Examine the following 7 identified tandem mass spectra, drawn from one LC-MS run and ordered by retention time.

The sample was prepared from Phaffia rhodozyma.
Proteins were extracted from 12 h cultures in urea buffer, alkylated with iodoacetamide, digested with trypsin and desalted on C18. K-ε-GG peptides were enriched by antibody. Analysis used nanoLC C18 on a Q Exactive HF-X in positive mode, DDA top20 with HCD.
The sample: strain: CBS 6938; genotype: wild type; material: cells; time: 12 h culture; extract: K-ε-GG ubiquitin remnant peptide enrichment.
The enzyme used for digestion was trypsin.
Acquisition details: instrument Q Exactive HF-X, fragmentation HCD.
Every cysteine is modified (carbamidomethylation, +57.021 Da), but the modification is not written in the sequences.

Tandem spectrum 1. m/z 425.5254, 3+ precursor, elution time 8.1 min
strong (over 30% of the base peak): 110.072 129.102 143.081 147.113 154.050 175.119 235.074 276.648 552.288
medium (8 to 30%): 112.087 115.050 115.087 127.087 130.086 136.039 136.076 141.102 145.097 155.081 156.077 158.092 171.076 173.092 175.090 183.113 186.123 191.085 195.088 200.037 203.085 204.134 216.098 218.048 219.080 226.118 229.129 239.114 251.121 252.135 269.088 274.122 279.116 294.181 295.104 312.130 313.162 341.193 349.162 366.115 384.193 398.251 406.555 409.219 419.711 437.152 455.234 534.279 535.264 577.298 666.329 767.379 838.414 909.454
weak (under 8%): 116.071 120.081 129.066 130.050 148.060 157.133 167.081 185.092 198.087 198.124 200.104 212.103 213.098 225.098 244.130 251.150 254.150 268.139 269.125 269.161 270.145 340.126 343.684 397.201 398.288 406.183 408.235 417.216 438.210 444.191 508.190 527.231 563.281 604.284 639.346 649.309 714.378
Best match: SM[+15.9949]MAATNPNHGK (very likely) / SMM[+15.9949]AATNPNHGK (long shot)
Protein match: Tubulin beta chain (A0A0F7SGW2)
Species: Phaffia rhodozyma
Order not fixed by the main ion series: S1-M2
Annotated peaks under the best match: {"immonium H": 110.07, "y1-H2O": 129.10, "y1-NH3": 130.09, "y1": 147.11, "b2-CH4SO": 171.08, "y2-H2O": 186.12, "y2": 204.13, "int. AAT-H2O": 226.12, "b2": 235.07, "int. AAT": 244.13, "int. MAA": 274.12, "y5 2+": 276.65, "y3": 341.19, "int. PNH": 349.16, "b3": 366.12, "y7 2+": 384.19, "int. PNHG": 406.18, "y8 2+": 419.71, "b4": 437.15, "y4-NH3": 438.21, "b5-CH4SO": 444.19, "y4": 455.23, "b5": 508.19, "y5-NH3": 535.26, "y5": 552.29, "y6-NH3": 649.31, "y6": 666.33, "y7": 767.38, "y8": 838.41, "y9": 909.45}

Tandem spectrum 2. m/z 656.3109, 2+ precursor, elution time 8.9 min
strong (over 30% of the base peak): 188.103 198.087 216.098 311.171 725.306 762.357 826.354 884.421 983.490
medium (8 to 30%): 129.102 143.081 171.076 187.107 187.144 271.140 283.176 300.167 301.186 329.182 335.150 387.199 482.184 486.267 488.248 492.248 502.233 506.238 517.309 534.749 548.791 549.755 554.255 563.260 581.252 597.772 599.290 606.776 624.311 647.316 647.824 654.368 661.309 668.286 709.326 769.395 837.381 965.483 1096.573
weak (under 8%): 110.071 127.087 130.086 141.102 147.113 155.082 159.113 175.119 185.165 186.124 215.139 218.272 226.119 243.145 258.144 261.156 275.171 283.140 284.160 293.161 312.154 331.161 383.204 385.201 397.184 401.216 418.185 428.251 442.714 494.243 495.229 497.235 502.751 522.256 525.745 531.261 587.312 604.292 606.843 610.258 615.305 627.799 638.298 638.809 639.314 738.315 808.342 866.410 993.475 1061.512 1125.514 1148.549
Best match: VSGK[+114.0429]TGSVM[+15.9949]CR (near certain)
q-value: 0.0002
Protein match: Small ribosomal subunit protein uS5 (rps2, Q9C1U8)
Species: Phaffia rhodozyma
Order not fixed by the main ion series: none
Annotated peaks: {"a2": 159.11, "y1": 175.12, "b2": 187.11, "b3-H2O": 226.12, "y2": 335.15, "int. GK[+114.0429]T-H2O": 383.20, "int. SGK[+114.0429]": 387.20, "int. GK[+114.0429]T": 401.22, "y3-CH4SO": 418.19, "y3": 482.18, "b4": 486.27, "int. SGK[+114.0429]T": 488.25, "y8-CH4SO 2+": 502.75, "y8-H2O 2+": 525.75, "y9-CH4SO 2+": 531.26, "y8 2+": 534.75, "y9-H2O 2+": 554.26, "y9 2+": 563.26, "y4": 581.25, "b5": 587.31, "y10-H2O 2+": 597.77, "y10 2+": 606.78, "parent-CH4SO 2+": 624.31, "y6-CH4SO": 661.31, "y5": 668.29, "y6": 725.31, "y7-CH4SO": 762.36, "y7-H2O": 808.34, "y7": 826.35, "y9-CH4SO": 1061.51, "y9": 1125.51, "y10-CH4SO": 1148.55}

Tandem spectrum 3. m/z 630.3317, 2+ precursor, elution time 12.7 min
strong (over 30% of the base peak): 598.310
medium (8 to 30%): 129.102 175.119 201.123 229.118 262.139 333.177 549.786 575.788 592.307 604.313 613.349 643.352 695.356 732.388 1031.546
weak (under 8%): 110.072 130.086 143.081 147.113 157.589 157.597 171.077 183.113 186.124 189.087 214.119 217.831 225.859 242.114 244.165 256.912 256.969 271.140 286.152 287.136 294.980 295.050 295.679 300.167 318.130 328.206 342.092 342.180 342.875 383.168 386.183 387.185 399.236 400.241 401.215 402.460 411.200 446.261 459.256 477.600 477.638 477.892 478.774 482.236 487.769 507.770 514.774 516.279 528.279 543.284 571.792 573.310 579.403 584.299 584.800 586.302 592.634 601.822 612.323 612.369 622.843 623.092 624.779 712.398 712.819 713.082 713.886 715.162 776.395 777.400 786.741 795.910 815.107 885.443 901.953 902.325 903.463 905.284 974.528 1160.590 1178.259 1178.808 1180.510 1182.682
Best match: VEGK[+114.0429]TGQLADK (near certain)
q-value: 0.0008
Protein match: Large ribosomal subunit protein eL22 (A0A0F7SG15)
Species: Phaffia rhodozyma
Order not fixed by the main ion series: T5-Q7
Annotated peaks: {"y1-H2O": 129.10, "y1-NH3": 130.09, "y1": 147.11, "a2": 201.12, "b2": 229.12, "y2": 262.14, "int. TGQ": 287.14, "y3": 333.18, "int. GK[+114.0429]T": 401.22, "y4": 446.26, "y8 2+": 487.77, "y9-NH3 2+": 507.77, "y9 2+": 516.28, "b4": 528.28, "y10-H2O 2+": 571.79, "y7": 732.39, "y8": 974.53, "y9": 1031.55, "y10": 1160.59}

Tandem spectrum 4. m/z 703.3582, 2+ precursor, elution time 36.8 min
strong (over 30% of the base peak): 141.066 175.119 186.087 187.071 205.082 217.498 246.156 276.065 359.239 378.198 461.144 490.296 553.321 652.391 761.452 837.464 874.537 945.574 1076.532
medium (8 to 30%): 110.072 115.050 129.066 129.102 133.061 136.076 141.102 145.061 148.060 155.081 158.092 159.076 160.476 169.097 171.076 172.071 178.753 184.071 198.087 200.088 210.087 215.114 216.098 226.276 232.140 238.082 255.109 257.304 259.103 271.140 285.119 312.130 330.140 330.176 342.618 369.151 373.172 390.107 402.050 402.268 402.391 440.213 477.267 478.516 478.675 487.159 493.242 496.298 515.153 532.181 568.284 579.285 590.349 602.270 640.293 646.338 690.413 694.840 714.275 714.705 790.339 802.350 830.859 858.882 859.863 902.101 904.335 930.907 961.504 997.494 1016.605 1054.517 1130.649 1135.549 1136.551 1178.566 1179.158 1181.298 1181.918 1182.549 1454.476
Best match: DCNAAIASIK[+114.0429]TK (very likely) / DCNAAIASIKTK[+114.0429] (long shot)
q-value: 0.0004
Protein match: Tubulin alpha chain (A0A0F7SGL7)
Species: Phaffia rhodozyma
Order not fixed by the main ion series: D1-C2, S8-I9, K10-K12
Annotated peaks under the best match: {"y1-H2O": 129.10, "b2": 276.07, "b3": 390.11, "b4": 461.14, "y3": 490.30, "b5-NH3": 515.15, "b5": 532.18, "y5": 690.41, "parent-NH3 2+": 694.84, "y6": 761.45, "y7": 874.54, "y8": 945.57, "y9": 1016.61, "y10": 1130.65}

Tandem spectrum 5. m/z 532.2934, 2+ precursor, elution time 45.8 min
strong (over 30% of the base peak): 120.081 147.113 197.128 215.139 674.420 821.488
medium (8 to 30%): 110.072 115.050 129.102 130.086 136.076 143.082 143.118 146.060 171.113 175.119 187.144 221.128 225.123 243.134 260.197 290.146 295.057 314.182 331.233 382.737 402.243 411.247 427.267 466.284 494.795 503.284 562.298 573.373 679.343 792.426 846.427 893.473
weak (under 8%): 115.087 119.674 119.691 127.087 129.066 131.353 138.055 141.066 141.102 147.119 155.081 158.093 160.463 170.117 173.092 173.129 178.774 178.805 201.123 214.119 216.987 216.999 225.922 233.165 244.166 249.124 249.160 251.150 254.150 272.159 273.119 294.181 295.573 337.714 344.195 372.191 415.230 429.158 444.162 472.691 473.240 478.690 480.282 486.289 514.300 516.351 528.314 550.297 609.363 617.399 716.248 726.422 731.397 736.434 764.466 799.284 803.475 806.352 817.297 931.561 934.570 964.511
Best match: VATLEQQFK (near certain)
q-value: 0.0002
Protein match: Cytochrome b-c1 complex subunit 2, mitochondrial (A0A0F7SJD9)
Species: Phaffia rhodozyma
Order not fixed by the main ion series: none
Annotated peaks: {"immonium F": 120.08, "y1-H2O": 129.10, "y1-NH3": 130.09, "a2": 143.12, "y1": 147.11, "b2": 171.11, "a3": 244.17, "b3-H2O": 254.15, "b3": 272.16, "y2": 294.18, "y4": 550.30, "y5": 679.34, "y6": 792.43, "y7": 893.47, "y8": 964.51}

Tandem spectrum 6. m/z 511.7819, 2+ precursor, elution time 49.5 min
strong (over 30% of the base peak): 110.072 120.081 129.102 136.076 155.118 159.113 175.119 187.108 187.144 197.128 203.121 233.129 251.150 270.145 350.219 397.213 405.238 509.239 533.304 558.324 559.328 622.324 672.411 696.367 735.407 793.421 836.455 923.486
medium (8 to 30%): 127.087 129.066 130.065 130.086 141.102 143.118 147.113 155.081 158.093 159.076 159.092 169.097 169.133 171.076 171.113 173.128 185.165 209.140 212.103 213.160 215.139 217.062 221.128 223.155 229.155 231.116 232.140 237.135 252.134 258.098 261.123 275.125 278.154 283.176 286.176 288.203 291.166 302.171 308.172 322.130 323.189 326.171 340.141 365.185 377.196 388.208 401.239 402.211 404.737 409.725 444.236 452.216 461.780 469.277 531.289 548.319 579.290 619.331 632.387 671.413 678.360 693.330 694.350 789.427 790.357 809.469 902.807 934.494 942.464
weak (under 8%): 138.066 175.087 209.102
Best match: VSTLLGSSMK (near certain)
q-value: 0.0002
Protein match: Ammonium-dependent carbamoyl phosphate synthetase (A0A0F7SR08)
Species: Phaffia rhodozyma
Order not fixed by the main ion series: none
Annotated peaks: {"y1-H2O": 129.10, "y1-NH3": 130.09, "y1": 147.11, "a2": 159.11, "b2-H2O": 169.10, "b2": 187.11, "y2-NH3": 261.12, "b3-H2O": 270.15, "y2": 278.15, "int. STL": 302.17, "y3": 365.19, "b4": 401.24, "y8-H2O 2+": 409.73, "y4": 452.22, "y5": 509.24, "y6": 622.32, "y7": 735.41, "y8": 836.46, "y9": 923.49}

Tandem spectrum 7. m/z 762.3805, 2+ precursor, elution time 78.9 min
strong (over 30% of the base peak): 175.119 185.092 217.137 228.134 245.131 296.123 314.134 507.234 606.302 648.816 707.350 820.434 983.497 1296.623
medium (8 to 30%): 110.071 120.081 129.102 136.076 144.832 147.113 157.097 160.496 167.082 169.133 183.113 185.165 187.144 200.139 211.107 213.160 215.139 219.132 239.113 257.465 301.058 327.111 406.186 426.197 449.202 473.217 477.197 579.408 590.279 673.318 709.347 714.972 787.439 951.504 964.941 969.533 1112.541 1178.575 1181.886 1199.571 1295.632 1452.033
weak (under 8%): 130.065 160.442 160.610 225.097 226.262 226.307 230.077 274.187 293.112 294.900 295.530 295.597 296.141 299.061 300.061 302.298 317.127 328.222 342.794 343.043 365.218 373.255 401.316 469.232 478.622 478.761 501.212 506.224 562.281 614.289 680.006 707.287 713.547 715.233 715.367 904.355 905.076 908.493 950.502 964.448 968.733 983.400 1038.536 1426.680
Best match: LNPSEYLTVTACR (near certain)
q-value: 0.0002
Protein match: Swi snf complex protein (A0A0F7STE5)
Species: Phaffia rhodozyma
Order not fixed by the main ion series: L1-N2, A11-C12
Annotated peaks: {"immonium Y": 136.08, "y1": 175.12, "a2": 200.14, "b2-NH3": 211.11, "b2": 228.13, "int. PSE-H2O": 296.12, "int. PSE": 314.13, "y3": 406.19, "int. PSEY": 477.20, "y4": 507.23, "int. PSEYL": 590.28, "y5": 606.30, "y11 2+": 648.82, "y6": 707.35, "y7": 820.43, "y8": 983.50, "y9": 1112.54, "y10": 1199.57, "y11": 1296.62}